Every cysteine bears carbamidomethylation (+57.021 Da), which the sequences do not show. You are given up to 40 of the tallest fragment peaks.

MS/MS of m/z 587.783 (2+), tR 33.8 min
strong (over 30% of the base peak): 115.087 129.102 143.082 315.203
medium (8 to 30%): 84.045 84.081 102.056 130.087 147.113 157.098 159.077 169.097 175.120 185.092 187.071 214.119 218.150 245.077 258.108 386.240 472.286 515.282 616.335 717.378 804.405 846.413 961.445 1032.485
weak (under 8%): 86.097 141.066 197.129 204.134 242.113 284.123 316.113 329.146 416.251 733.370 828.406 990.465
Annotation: 147.11 y_1, 218.15 y_2, 315.20 y_3, 416.25 y_4, 733.37 y_7, 804.41 y_8, 990.47 y_10, 185.09 b_2, 242.11 b_3, 129.10 y_1-H2O, 130.09 y_1-NH3, 157.10 a_2, 214.12 a_3, 258.11 internal-GEA, 284.12 internal-PGE, 84.05 imm E-H2O, 84.08 imm K-NH3, 102.06 imm E
Proposed peptide: SPGEASTETPAK
Conf.: almost certain
Mods: none | Formula: C48H79N13O21 | Calculated monoisotopic mass: 1173.5513 Da | Share of listed intensity explained: 42% | Observed mass: 1173.551 Da

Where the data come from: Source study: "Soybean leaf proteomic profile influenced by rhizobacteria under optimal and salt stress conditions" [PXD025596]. Species: Glycine max. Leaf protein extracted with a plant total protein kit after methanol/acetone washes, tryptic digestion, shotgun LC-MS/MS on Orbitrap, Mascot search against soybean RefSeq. Experimental condition: material: leaf; setting: growth chamber, vermiculite; time: 28 days after planting. Proteins were digested with trypsin. Acquisition was done on Q Exactive HF.